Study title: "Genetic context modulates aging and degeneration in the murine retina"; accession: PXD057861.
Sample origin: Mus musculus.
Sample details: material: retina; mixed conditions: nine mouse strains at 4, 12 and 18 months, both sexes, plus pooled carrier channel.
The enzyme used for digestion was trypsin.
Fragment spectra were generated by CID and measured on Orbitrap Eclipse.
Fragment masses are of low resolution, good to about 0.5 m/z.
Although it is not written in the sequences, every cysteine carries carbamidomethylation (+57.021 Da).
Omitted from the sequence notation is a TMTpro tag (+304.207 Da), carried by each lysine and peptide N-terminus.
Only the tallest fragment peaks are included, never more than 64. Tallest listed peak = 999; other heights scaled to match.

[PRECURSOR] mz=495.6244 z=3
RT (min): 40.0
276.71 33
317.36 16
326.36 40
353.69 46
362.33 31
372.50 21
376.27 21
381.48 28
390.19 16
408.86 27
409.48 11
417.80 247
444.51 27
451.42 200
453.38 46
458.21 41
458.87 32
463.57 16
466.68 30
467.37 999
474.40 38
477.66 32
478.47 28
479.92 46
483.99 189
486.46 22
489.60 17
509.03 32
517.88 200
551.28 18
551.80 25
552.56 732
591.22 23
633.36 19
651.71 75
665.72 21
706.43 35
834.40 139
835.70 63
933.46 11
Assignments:
451.42 y1 +K
552.56 y2 +T
651.71 y3 +V
326.36 y3(2+)
376.27 b1 +A
706.43 b4 +TND
834.40 b5 +Q
417.80 b5(2+)
467.37 b6(2+) +V
517.88 b7(2+) +T
408.86 b5-H2O(2+)
509.03 b7-H2O(2+)
Possible sequences:
#1 ATNDQVTK - 99%
Modifications: only the fixed ones; Formula: C51[13C]14H111N13[15N]4O21; Monoisotopic mass: 1483.8492 Da; Explained intensity: 74%; Cleavages seen: 5 of 7; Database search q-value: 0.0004; Source protein: Isocitrate dehydrogenase [NADP] cytoplasmic (Idh1, O88844); Position in protein: 51-58; Species: Mus musculus; Measured neutral mass: 1483.851 Da; Specificity: one end was not made by the enzyme; Order taken from the database: T2-D4